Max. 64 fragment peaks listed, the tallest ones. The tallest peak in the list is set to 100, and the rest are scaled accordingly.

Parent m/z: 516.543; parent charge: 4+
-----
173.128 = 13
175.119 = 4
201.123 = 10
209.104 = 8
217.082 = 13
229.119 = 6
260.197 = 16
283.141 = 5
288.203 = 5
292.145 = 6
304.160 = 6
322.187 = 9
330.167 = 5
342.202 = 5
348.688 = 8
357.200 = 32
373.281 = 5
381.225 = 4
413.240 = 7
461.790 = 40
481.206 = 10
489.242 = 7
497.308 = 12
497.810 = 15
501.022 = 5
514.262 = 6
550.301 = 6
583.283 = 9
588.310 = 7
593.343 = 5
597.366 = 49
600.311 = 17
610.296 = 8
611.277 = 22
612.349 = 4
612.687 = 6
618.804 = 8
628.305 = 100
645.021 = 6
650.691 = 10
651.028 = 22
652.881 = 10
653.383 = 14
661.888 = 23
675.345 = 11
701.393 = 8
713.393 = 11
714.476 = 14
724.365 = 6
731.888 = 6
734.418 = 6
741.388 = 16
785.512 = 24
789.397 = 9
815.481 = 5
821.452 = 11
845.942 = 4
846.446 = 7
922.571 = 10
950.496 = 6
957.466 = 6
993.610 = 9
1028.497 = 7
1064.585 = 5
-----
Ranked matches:
1. LDRENIESLAHALVEIIK, high
PTMs: none; Molecular formula: C91H155N25O29; Intensity explained: 74%; From protein: DNA repair protein RAD50 (RAD50, Q92878); Termini: one end was not made by the enzyme
Fragment assignments: 201.123 a_2, 209.104 int(AH), 217.082 int(ES), 229.119 b_2, 260.197 y_2, 322.187 int(LAH), 330.167 int(IES), 342.202 int(LVE), 373.281 y_3, 413.240 int(ALVE), 461.790 y_8++, 497.308 y_9++, 497.810 y_9++ M+1, 514.262 b_4, 597.366 y_11++, 600.311 a_5, 610.296 b_5-H2O, 611.277 b_5-NH3, 612.349 y_16+++, 612.687 y_16+++ M+1, 628.305 b_5, 650.691 y_17+++, 651.028 y_17+++ M+1, 652.881 y_12-H2O++, 653.383 y_12-H2O++ M+1, 661.888 y_12++, 675.345 b_12++, 713.393 a_6, 714.476 y_6, 724.365 b_6-NH3, 731.888 b_13++, 741.388 b_6, 785.512 y_7, 845.942 b_15++, 846.446 b_15++ M+1, 922.571 y_8, 957.466 b_8, 993.610 y_9

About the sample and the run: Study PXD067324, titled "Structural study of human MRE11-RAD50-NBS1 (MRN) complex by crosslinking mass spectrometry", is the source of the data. Sample origin: Homo sapiens. Conditions of this sample: material: purified recombinant MRN complex with ATM and DNA; strain: Expi293F (expression host); treatment: BS3 crosslinking with 80 bp dsDNA, ATP and ATM; extract: in-gel trypsin digest. The protease used was trypsin. Recorded on Orbitrap Exploris 480. The software merged each recognised isotope cluster into one peak at charge 1.